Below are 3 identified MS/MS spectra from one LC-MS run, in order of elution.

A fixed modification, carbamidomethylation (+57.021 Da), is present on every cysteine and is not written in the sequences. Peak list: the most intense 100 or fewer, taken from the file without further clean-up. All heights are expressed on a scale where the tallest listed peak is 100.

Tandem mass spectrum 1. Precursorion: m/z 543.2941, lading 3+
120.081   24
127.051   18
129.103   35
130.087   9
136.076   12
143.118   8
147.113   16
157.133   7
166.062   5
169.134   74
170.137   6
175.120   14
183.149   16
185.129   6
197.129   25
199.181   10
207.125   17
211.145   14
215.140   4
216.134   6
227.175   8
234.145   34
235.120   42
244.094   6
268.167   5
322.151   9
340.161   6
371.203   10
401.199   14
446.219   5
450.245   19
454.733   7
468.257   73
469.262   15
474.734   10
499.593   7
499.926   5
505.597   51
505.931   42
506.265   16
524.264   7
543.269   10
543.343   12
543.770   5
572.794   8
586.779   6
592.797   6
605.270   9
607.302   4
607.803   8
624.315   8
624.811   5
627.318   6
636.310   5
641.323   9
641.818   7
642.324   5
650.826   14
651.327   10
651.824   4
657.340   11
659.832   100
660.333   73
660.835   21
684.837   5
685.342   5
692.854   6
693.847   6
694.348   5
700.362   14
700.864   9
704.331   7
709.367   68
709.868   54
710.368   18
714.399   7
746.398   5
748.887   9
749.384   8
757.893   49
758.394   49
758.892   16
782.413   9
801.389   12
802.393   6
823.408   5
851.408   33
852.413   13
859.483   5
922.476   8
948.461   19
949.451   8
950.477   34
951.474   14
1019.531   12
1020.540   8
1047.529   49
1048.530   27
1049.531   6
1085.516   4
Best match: IPVAFRDDFVPHSK
Confidence in the match: secure
Residues whose order the peaks leave open: F5-D8, F9-V10
Peak identities:
120.081  immonium F
129.103  y1-H2O
130.087  y1-NH3
147.113  y1
183.149  a2
211.145  b2
216.134  y2-H2O
234.145  y2
268.167  PVA internal
322.151  PHS internal
371.203  y3
450.245  y4-H2O
468.257  y4
469.262  y4 iso1
505.597  y13³⁺
505.931  y13³⁺ iso1
506.265  y13³⁺ iso2
624.315  y10²⁺
624.811  y10²⁺ iso1
650.826  y11-H2O²⁺
651.327  y11-H2O²⁺ iso1
651.824  y11-H2O²⁺ iso2
659.832  y11²⁺
660.333  y11²⁺ iso1
660.835  y11²⁺ iso2
700.362  y12-H2O²⁺
700.864  y12-H2O²⁺ iso1
709.367  y12²⁺
709.868  y12²⁺ iso1
710.368  y12²⁺ iso2
714.399  y6
748.887  y13-H2O²⁺
749.384  y13-H2O²⁺ iso1
757.893  y13²⁺
758.394  y13²⁺ iso1
758.892  y13²⁺ iso2

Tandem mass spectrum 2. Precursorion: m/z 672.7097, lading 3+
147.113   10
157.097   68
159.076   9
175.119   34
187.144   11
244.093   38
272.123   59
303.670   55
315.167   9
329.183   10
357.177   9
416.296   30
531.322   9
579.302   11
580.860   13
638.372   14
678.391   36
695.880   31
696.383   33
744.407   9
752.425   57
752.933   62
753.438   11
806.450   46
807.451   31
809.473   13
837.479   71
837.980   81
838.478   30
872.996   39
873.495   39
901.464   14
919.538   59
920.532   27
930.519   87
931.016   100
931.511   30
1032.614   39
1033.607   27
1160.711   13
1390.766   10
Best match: GVDAGLLDDKLLQFDLKR
Confidence in the match: secure
Residues whose order the peaks leave open: G1-V2, G5-L6, L16-K17
Peak identities:
157.097  b2
175.119  y1
244.093  DAG internal
272.123  b3
357.177  DAGL internal
416.296  y3
531.322  y4
580.860  y9²⁺
638.372  y10²⁺
678.391  y5
695.880  y11²⁺
696.383  y11²⁺ iso1
752.425  y12²⁺
752.933  y12²⁺ iso1
753.438  y12²⁺ iso2
806.450  y6
807.451  y6 iso1
837.479  y14²⁺
837.980  y14²⁺ iso1
838.478  y14²⁺ iso2
872.996  y15²⁺
873.495  y15²⁺ iso1
919.538  y7
930.519  y16²⁺
931.016  y16²⁺ iso1
931.511  y16²⁺ iso2
1032.614  y8
1160.711  y9
1390.766  y11

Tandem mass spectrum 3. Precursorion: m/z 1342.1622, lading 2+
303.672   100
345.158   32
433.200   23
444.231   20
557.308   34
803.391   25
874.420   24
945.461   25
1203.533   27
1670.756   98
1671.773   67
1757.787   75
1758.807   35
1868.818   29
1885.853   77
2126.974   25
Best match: IVMNVQIQSPEQLEEAAEQIEER
Confidence in the match: probable
Residues whose order the peaks leave open: I1-V5, Q6-I7, P10-L13, E18-I20, E21-R23
Peak identities:
345.158  VMN internal
433.200  y3
557.308  b5
803.391  y6
874.420  y7
945.461  y8
1203.533  y10
1670.756  y14
1671.773  y14 iso1
1757.787  y15
1868.818  y16-NH3
1885.853  y16
2126.974  y18

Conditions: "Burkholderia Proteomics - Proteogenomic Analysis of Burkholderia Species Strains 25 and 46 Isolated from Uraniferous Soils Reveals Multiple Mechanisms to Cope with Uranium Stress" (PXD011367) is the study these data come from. Taxonomy: Burkholderia sp. H5.7(2011). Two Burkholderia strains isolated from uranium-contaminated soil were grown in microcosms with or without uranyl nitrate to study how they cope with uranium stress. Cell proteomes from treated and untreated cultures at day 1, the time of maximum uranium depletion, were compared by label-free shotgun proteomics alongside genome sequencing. The sample: strain: SRS-46; genome: SAMN08567954; material: cells; treatment: uranyl nitrate; dose: 1000 µM uranium; time: 1 day; medium: 4 M medium with 0.04% yeast extract. Proteins were digested with trypsin. The spectra were recorded on Q Exactive.